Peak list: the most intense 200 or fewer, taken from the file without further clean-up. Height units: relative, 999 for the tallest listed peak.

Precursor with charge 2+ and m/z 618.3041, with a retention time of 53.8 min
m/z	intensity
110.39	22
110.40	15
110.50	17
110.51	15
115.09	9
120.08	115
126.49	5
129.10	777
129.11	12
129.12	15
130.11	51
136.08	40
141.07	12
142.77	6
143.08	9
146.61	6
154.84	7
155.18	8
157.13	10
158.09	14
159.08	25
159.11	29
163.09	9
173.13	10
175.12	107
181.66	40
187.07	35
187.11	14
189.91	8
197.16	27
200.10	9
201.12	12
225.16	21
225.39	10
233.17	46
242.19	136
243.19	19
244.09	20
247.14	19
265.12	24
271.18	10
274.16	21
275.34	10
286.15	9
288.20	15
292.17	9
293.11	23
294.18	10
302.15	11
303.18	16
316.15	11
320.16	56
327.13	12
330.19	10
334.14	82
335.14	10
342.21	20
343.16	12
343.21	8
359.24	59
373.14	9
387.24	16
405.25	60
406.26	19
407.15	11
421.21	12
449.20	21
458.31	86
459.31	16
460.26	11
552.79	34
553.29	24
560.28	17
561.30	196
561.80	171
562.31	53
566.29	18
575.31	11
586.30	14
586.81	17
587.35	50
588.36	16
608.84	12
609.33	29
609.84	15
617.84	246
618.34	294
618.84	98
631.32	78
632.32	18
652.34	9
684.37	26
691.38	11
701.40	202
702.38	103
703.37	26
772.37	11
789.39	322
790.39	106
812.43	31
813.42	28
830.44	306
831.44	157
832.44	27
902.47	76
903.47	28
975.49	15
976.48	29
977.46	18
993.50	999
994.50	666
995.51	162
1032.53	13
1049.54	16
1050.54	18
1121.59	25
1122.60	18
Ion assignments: y1 +R 175.12, y3 +AG 303.18, y5 +QE 560.28, y6 +A 631.32, y8 +SA 789.39, y9 +I 902.47, y10 +F 1049.54, b2 +GE 187.07, b3 +F 334.14, y1-NH3 158.09, y8-NH3 772.37, a2 159.08, Imm-F 120.08, b3 isotope 335.14, y6 isotope 632.32, y8 isotope 790.39, y9 isotope 903.47, y10 isotope 1050.54
Sequences that fit:
* GEFISAAQEAGR 0.99
Modified residues: none
Elemental formula: C52H82N16O19
Calculated monoisotopic mass: 1234.5942 Da
Precursor error: -0.5 ppm
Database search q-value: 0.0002
Organism: Mycobacterium tuberculosis
Residues the ladder does not order: G1-E2, S5-A6, Q8-E9, A10-G11

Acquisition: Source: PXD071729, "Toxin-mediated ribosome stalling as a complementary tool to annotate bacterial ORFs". The sample analysed here came from Mycobacterium tuberculosis H37Rv. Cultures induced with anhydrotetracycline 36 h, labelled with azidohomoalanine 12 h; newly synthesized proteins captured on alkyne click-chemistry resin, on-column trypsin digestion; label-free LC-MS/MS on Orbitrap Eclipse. The peptides result from digestion with trypsin. The instrument was Orbitrap Eclipse.